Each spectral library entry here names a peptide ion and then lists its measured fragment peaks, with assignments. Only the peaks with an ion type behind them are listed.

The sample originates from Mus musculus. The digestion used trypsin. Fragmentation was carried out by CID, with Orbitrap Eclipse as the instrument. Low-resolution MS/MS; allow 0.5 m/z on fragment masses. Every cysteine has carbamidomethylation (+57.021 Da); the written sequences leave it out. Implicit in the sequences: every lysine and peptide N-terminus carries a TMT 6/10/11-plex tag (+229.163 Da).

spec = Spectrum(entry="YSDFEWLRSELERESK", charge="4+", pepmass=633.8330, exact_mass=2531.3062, mz_array=[376.31, 554.77, 577.20, 592.14, 595.19, 603.82, 646.79, 681.92, 748.16, 771.76, 828.48, 871.25, 872.30, 892.81], intensity_array=[21, 57, 14, 17, 47, 24, 100, 15, 18, 15, 7, 23, 10, 21], annotation=["y1", "y11³⁺", "b3-H2O", "y3", "b3", "y8²⁺", "y13³⁺", "y9²⁺", "y4", "b10²⁺", "b11²⁺", "b5", "b5 M+1", "b12²⁺"])
Probability: 99%

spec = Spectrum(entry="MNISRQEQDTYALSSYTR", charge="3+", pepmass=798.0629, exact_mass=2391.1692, mz_array=[613.26, 614.45, 666.58, 675.45, 716.88, 726.30, 781.44, 814.36, 834.16, 890.76, 934.09, 1016.91, 1061.40, 1109.91, 1176.37], intensity_array=[8, 3, 100, 5, 9, 7, 4, 3, 21, 16, 6, 11, 30, 8, 3], annotation=["y5", "y5 M+1", "b9²⁺", "b4", "b10²⁺", "y6", "y13²⁺", "b5-NH3", "b12²⁺", "b13²⁺", "b14²⁺", "y17²⁺", "y9", "b17²⁺", "y10"])
Probability: 99%